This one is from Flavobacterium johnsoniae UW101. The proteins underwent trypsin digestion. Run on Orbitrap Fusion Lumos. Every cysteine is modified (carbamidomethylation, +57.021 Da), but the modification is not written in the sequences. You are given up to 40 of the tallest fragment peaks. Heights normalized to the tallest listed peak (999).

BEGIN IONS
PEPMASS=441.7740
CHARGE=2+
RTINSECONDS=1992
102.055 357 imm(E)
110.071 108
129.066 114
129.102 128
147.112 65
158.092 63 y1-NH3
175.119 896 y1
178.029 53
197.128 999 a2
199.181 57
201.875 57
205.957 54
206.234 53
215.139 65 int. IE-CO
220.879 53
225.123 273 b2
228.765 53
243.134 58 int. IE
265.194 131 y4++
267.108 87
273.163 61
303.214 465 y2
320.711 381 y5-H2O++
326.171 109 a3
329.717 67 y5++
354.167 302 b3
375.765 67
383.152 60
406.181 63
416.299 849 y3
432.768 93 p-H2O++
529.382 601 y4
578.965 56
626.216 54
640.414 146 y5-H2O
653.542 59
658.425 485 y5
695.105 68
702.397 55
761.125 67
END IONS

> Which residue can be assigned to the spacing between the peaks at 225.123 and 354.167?
Gap: 129.044 | Match: glutamate (E) | Residue mass: 129.043

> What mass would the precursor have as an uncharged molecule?
That works out to 881.533 Da: (m/z − 1.00728) × 2.

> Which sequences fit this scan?
#1 (-17.03)-QIELLKR, 99%

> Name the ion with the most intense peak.
Ion a2 is the peak at m/z 197.128: the first 2 residues (QI), charge 1+, minus CO.